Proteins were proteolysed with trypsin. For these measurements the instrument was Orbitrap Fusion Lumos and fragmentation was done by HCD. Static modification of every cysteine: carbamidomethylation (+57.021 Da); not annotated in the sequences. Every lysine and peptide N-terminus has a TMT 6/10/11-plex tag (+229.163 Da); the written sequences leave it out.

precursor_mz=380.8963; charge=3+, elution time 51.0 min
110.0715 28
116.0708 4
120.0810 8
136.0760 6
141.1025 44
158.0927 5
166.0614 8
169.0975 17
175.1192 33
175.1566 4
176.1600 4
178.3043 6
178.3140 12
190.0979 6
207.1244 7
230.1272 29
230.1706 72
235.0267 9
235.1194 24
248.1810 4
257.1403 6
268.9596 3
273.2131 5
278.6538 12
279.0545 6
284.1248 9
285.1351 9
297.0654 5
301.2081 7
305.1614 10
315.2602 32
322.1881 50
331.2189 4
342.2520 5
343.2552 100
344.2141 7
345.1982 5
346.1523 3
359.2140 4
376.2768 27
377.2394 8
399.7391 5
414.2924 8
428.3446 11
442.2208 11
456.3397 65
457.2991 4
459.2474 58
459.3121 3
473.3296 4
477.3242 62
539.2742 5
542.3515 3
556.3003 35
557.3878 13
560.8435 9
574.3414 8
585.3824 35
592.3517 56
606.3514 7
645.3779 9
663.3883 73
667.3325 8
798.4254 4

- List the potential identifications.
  {"LLEPHFR": "99%"}

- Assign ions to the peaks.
  110.0715	immonium H
120.0810	immonium F
158.0927	y1-17
175.1192	y1
207.1244	int PH-28
230.1272	y3^2+
230.1706	whole tag
235.1194	int PH
257.1403	int HF-28
278.6538	y4^2+
285.1351	int HF
305.1614	y2-17
315.2602	a1
322.1881	y2
343.2552	b1
428.3446	a2
442.2208	y3-17
456.3397	b2
459.2474	y3
539.2742	y4-17
556.3003	y4
557.3878	a3
585.3824	b3
667.3325	y5-18
798.4254	y6

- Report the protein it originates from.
  Linoleate 9S-lipoxygenase 1 (LOX1, Q06327), residues 547 to 553; the same sequence is also encoded elsewhere (other genes: 2).

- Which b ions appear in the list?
  b1, b2 and b3.

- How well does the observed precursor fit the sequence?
  Using the theoretical m/z of 380.8957, one obtains an error of +1.4 ppm.